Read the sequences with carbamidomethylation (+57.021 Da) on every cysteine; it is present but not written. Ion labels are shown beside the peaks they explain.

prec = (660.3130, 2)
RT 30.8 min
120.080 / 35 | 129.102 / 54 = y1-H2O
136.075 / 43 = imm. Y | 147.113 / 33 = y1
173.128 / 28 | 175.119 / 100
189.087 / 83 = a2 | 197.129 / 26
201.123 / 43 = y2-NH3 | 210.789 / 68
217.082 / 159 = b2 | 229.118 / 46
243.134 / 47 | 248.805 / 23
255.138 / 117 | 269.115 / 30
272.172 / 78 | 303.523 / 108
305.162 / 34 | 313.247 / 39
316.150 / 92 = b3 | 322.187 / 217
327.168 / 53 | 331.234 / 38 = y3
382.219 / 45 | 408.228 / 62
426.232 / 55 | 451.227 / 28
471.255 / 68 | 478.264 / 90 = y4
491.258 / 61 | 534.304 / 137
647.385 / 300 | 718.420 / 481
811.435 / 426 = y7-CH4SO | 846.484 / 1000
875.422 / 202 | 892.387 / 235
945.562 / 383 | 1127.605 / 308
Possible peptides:
* SEVEYYAM(+15.99)LAK, probability 0.90
Modifications: oxidation on M8; Molecular formula: C59H90N12O20S; Calculated monoisotopic mass: 1318.6115 Da; Precursor error: -0.0 ppm; Explained intensity: 19%; Bond coverage: 5 of 10; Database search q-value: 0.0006; Protein: Ribosomal protein eL8/eL30/eS12/Gadd45 domain-containing protein (CHLRE_10g420750v5, A8ICT1); Residues: 59-69; Species: Chlamydomonas reinhardtii; Observed mass: 1318.611 Da
Probable second peptide in the scan: VGTNVQALYVPR [z=2] - 175.119 (y1); 272.172 (y2); 471.255 (b5); 534.304 (y4); 647.385 (y5); 718.420 (y6); 846.484 (y7)

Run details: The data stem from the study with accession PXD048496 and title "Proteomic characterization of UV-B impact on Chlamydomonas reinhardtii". Sample organism: Chlamydomonas reinhardtii. Conditions of this sample: material: cells, membrane-enriched pellet; treatment: control (UV-B blocked); time: 16 h; medium: High Salt Medium. The protease used was trypsin. The peptides were measured on Q Exactive HF.